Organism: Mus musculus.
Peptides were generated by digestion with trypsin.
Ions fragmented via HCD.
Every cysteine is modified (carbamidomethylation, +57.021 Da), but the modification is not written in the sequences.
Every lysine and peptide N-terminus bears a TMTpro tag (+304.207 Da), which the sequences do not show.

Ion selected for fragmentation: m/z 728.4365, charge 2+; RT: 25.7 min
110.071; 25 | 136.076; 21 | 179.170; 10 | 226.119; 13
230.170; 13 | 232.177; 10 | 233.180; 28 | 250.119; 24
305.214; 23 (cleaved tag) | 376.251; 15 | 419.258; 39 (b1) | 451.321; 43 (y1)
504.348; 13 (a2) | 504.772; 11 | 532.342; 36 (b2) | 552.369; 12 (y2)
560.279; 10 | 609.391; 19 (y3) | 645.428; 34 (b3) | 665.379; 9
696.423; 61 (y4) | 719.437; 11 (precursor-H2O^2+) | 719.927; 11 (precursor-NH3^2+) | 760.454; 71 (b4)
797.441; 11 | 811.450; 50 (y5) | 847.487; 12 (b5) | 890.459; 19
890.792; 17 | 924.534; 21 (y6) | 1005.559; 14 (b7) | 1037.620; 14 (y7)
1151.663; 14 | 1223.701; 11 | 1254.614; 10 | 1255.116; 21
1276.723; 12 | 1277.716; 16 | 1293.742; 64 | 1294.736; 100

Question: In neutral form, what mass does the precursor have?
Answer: 1454.858 Da; that is (m/z − 1.00728) times 2.

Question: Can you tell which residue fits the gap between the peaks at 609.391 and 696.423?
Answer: The gap equals 87.032 and corresponds to serine (S), which has a residue mass of 87.032.

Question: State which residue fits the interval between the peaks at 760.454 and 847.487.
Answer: The separation is 87.033, consistent with serine (S) at residue mass 87.032.

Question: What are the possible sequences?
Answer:
- NLIDSGTK (confidence 0.99)